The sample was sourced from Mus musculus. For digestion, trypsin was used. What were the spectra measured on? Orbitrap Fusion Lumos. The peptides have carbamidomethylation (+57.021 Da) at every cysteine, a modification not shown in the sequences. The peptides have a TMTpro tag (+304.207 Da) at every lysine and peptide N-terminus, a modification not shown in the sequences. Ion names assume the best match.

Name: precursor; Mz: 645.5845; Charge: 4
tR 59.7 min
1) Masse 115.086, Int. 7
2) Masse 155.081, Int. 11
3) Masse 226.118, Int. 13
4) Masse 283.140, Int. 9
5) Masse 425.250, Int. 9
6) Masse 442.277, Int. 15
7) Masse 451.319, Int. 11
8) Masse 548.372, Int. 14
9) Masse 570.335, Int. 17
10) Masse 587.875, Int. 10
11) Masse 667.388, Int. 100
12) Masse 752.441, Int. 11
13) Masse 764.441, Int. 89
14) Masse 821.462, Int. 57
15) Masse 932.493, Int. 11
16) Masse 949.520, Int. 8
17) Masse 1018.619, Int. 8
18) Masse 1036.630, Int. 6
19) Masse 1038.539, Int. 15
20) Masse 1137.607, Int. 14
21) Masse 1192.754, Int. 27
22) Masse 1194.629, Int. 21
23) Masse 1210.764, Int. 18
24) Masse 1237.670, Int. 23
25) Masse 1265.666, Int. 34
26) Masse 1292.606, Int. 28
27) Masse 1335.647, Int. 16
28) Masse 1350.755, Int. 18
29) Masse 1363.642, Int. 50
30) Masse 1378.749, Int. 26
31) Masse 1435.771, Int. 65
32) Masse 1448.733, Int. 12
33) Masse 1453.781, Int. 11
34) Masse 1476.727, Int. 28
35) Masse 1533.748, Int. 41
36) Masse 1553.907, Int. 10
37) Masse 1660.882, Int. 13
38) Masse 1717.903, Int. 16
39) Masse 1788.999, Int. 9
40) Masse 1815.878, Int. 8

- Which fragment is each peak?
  {"y4": 442.277, "y6 +GA": 570.335, "y7 +P": 667.388, "y8 +P": 764.441, "y9 +G": 821.462, "y10 +Q": 949.520, "b10": 1292.606, "b11 +A": 1363.642, "b12 +L": 1476.727, "b13 +G": 1533.748, "b16 +PQG": 1815.878, "y4-NH3": 425.250, "y10-NH3": 932.493, "b8-H3PO4": 1038.539, "b9-H3PO4": 1137.607, "b10-H3PO4": 1194.629, "b11-H3PO4": 1265.666, "b12-H3PO4": 1378.749, "b13-H3PO4": 1435.771, "b15-H3PO4": 1660.882, "b16-H3PO4": 1717.903, "a11": 1335.647, "a12": 1448.733, "GP internal": 155.081, "PQ internal": 226.118, "GPQ internal": 283.140}

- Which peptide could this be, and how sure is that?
  GEAGHRGS[Phospho]VGALGPQGPPGAPGIR, 99%

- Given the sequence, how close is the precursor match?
  The error is 0.0 ppm relative to the theoretical m/z of 645.5845.

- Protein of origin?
  Collagen, type IX, alpha 3 (Col9a3, A2ACT7), residues 375 to 398.

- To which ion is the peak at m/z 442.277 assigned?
  The peak at m/z 442.277 is y4: the last 4 residues (PGIR), charge 1+.

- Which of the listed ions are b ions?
  b10, b11, b12, b13 and b16.